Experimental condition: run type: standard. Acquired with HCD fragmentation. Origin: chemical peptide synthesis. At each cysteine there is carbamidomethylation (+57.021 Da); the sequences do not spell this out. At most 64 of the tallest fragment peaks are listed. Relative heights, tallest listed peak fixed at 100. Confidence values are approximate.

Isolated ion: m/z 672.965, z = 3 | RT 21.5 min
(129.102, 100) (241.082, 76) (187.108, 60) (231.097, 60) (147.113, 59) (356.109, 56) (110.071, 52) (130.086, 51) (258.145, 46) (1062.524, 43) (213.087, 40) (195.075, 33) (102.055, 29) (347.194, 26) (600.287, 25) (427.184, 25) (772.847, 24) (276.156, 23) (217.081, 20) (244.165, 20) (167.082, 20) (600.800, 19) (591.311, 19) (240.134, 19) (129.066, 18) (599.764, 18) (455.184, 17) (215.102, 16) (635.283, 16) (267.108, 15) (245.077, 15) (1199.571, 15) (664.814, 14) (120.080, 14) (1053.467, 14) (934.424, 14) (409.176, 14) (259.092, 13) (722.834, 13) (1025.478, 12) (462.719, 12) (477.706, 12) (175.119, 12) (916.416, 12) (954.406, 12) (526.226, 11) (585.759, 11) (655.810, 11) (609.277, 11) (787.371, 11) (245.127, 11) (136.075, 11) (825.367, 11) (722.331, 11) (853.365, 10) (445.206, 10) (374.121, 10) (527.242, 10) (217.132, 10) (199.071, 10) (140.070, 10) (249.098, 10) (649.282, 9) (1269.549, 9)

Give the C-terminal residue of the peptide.
K, lysine.

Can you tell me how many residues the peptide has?
It has 17 residues.

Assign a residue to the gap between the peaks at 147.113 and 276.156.
A difference of 129.043 is observed; it matches glutamate (E), residue mass 129.043.

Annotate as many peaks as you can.
y1 +K 147.113 | y2 +E 276.156 | y3 +A 347.194 | y5 +PF 591.311 | y9 1062.524 | y10 +H 1199.571 | y10++ 600.287 | y11++ +E 664.814 | y12++ +D 722.331 | y13++ +T 772.847 | b2 +EE 259.092 | b3 +D 374.121 | y1-H2O 129.102 | y1-NH3 130.086 | y2-H2O 258.145 | y11-H2O++ 655.810 | b2-H2O 241.082 | b3-H2O 356.109 | b4-H2O 455.184 | a1 102.055 | a2 231.097 | internal DV-CO 187.108 | internal TD-H2O 199.071 | internal DV 215.102 | internal TD 217.081 | internal PF-CO 217.132 | internal ED 245.077 | internal PF 245.127 | internal EH-H2O 249.098 | internal EH 267.108 | internal EPFA 445.206 | imm H 110.071 | imm F 120.080 | y12++ isotope 722.834

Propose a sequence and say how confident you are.
EEDVTDEHGEREPFAEK
Confidence in the match: 99%
Close rivals: -